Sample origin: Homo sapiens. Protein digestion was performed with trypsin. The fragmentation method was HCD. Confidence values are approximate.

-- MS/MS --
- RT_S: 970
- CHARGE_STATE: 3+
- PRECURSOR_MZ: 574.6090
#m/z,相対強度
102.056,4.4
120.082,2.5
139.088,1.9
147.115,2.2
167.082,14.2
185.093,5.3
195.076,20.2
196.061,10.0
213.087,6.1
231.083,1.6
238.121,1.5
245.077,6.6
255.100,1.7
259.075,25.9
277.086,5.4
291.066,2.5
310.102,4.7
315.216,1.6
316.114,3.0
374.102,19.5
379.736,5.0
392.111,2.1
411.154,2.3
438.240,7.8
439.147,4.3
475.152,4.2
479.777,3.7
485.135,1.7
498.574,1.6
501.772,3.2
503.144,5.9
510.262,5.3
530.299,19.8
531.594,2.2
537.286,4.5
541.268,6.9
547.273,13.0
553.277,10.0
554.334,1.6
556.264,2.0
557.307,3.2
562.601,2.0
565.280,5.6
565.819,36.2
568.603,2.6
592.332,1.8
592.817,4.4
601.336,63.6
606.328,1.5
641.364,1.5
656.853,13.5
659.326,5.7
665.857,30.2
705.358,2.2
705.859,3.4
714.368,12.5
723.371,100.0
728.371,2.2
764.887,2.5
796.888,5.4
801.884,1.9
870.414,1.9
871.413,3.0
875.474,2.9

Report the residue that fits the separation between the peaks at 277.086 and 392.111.
The step is 115.025; aspartate (D) has residue mass 115.027 and matches it.

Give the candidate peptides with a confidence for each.
1. EM(+15.99)DEAATAEERGRLK 0.99

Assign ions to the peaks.
| m/z | ion |
|---|---|
| 723.371 | y13²⁺ |
| 601.336 | y11²⁺ |
| 565.819 | y10²⁺ |
| 665.857 | y12²⁺ |
| 259.075 | b2-H2O |
| 530.299 | y9²⁺ |
| 374.102 | b3-H2O |
| 656.853 | y12-H2O²⁺ |
| 714.368 | y13-H2O²⁺ |
| 553.277 | parent-CH4SO³⁺ |
| 245.077 | internal DE |
| 213.087 | b2-CH4SO |
| 503.144 | b4-H2O |
| 796.888 | y14²⁺ |
| 277.086 | b2 |
| 379.736 | y6²⁺ |
| 102.056 | a1 |
| 592.817 | y11-NH3²⁺ |
| 479.777 | y8²⁺ |
| 557.307 | y10-NH3²⁺ |
| 316.114 | internal DEA |
| 568.603 | parent-H2O³⁺ |
| 764.887 | y14-CH4SO²⁺ |
| 147.115 | y1 |
| 531.594 | y14³⁺ |
| 392.111 | b3 |
| 592.332 | y11-H2O²⁺ |
| 315.216 | y5²⁺ |